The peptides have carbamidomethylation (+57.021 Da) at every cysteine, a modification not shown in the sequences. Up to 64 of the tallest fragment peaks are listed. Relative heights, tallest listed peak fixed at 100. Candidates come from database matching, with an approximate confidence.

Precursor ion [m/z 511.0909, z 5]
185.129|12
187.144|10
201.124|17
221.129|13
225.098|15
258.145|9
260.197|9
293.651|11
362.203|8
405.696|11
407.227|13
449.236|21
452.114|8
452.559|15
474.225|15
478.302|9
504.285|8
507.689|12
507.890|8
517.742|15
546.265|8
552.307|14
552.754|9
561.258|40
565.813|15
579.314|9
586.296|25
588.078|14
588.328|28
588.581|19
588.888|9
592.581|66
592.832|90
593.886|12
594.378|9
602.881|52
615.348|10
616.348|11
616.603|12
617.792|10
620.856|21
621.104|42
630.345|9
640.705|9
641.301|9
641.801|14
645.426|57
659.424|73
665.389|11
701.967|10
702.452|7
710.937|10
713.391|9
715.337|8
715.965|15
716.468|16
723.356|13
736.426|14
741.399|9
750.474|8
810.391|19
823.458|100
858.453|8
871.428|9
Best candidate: ALTLPRPRIVSLLSSHSHHSSQK [99%]
Elemental formula: C111H187N37O32
Calculated mass: 2550.4143 Da
Matched intensity: 33%
Bond coverage: 11 of 22
Protein match: Zinc finger protein 462 (ZNF462, Q96JM2)
Marked peaks:
659.424	b12(2+)
602.881	b11(2+)
561.258	y10(2+)
586.296	y5
449.236	y4
810.391	y7
716.468	b13(2+) M+1
474.225	y8(2+)
715.965	b13(2+)
517.742	y9(2+)
723.356	y6
507.689	prec-NH3(5+)
185.129	b2
293.651	y5(2+)
405.696	y7(2+)
478.302	b5-H2O
258.145	y2-NH3
750.474	b14-H2O(2+)
362.203	y3
507.890	prec-NH3(5+) M+1

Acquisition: The sample was obtained from Homo sapiens. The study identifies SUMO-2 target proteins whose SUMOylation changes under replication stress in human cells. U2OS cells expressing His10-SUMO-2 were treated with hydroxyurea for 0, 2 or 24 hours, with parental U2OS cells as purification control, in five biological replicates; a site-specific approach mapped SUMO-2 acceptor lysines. Conditions of this sample: strain: U2OS; treatment: hydroxyurea; time: 24 h; extract: His10-SUMO-2 conjugate purification (denaturing). The digest was prepared with trypsin. The experiment used HCD for fragmentation.